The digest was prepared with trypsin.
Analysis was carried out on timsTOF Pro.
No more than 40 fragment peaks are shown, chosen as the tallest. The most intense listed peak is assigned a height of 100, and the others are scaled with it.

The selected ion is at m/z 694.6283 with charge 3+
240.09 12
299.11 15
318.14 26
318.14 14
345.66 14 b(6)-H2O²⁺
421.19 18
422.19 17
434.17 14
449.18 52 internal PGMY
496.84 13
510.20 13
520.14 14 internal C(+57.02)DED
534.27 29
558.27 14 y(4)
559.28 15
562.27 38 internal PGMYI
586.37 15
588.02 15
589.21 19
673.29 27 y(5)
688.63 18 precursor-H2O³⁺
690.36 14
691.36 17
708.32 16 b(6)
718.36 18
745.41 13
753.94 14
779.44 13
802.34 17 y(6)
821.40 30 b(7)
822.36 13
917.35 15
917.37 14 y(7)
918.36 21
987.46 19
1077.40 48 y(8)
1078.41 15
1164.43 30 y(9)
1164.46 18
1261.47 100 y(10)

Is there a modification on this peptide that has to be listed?
Yes, specifically carbamidomethylation on C10.

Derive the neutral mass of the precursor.
The m/z less the proton mass (1.00728), all multiplied by 3, is 2080.863 Da.

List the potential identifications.
* MKPGMYIPSC(+57.02)DEDGYYR (confidence 99%)

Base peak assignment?
You are looking at y(10) at m/z 1261.47, which corresponds to the last 10 residues (PSCDEDGYYR), charge 1+.

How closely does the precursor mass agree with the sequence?
Compared with the calculated m/z (694.6304), the error amounts to -3.0 ppm.

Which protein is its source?
Testican-2 isoform X1 (LOC106591216, A0ABM3DE04, Salmo salar), residues 329 to 345 (other genes whose proteins hold it: 1).